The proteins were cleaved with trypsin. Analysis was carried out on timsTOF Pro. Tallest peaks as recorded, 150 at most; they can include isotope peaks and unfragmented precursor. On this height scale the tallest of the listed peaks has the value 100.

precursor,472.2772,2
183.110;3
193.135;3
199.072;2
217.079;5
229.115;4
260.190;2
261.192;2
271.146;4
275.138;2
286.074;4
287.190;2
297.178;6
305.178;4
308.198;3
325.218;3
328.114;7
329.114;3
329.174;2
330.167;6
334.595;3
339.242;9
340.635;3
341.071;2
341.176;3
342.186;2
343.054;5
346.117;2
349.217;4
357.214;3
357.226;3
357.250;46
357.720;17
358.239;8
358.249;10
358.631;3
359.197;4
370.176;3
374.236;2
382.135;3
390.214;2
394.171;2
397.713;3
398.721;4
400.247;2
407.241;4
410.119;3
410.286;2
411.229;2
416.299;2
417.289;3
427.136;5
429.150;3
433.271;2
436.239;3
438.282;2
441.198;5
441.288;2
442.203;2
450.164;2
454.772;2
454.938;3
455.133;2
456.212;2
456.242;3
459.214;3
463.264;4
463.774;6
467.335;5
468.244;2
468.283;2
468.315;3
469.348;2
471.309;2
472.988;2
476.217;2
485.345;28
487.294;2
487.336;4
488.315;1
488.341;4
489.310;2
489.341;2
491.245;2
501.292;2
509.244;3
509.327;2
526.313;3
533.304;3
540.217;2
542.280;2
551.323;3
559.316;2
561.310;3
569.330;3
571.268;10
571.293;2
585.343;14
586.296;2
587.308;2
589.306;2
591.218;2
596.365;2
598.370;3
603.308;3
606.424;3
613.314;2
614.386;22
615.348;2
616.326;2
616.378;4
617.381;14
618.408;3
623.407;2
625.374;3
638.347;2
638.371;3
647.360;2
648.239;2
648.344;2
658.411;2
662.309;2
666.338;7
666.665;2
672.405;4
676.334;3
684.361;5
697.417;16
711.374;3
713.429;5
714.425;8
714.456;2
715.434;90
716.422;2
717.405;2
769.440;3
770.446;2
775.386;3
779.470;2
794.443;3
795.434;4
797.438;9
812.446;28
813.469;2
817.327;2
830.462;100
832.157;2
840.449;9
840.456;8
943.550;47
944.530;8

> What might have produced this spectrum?
LDTEKPLK
Confidence in the match: 0.99

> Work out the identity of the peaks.
357.250 is y(3), 485.345 is y(4), 614.386 is y(5), 715.434 is y(6), 830.462 is y(7), 229.115 is b(2), 330.167 is b(3), 459.214 is b(4), 587.308 is b(5), 684.361 is b(6), 797.438 is b(7), 339.242 is y(3)-H2O, 467.335 is y(4)-H2O, 468.315 is y(4)-NH3, 596.365 is y(5)-H2O, 697.417 is y(6)-H2O, 349.217 is y(6)-H2O++, 812.446 is y(7)-H2O, 441.198 is b(4)-H2O, 666.338 is b(6)-H2O, 390.214 is b(7)-H2O++, 463.264 is p-H2O++, 943.550 is p, 456.242 is int(TEKP), 468.283 is int(EKPL), 358.249 is y(3) iso1, 442.203 is b(4)-H2O iso1
Probable second peptide in the scan: EVPEAIRK [z=2] - 416.299 is y(3), 487.336 is y(4), 616.378 is y(5), 713.429 is y(6), 795.434 is b(7)